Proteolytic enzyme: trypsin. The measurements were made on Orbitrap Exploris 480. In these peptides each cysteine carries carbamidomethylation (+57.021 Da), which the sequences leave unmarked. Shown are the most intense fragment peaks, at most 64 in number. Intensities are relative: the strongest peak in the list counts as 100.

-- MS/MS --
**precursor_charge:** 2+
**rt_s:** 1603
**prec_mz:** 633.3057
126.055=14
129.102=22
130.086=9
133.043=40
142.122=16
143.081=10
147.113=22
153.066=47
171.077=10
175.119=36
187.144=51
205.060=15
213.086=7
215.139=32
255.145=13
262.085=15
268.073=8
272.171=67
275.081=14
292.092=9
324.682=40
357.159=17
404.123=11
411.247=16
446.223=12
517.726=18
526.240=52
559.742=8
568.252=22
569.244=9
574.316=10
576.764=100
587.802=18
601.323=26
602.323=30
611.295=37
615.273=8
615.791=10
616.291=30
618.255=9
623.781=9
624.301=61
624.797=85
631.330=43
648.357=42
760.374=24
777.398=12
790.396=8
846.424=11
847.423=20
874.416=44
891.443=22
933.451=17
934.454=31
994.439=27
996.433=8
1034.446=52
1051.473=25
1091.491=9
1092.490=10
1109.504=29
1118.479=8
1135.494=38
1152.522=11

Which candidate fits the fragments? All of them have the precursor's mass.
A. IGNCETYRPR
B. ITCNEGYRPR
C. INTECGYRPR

The answer is B.

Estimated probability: 99%
Ion assignments:
175.119,y(1)
272.171,y(2)
648.357,y(5)
324.682,y(5)++
777.398,y(6)
891.443,y(7)
446.223,y(7)++
1051.473,y(8)
526.240,y(8)++
1152.522,y(9)
576.764,y(9)++
215.139,b(2)
618.255,b(5)
994.439,b(8)
1091.491,b(9)
255.145,y(2)-NH3
411.247,y(3)-NH3
631.330,y(5)-NH3
760.374,y(6)-NH3
874.416,y(7)-NH3
1034.446,y(8)-NH3
517.726,y(8)-NH3++
1135.494,y(9)-NH3
568.252,y(9)-NH3++
357.159,b(3)-H2O
187.144,a(2)
624.301,prec-H2O++
624.797,prec-NH3++
262.085,internal-TC
275.081,internal-CN
404.123,internal-CNE
133.043,Imm-C(cam)
1092.490,b(9) isotope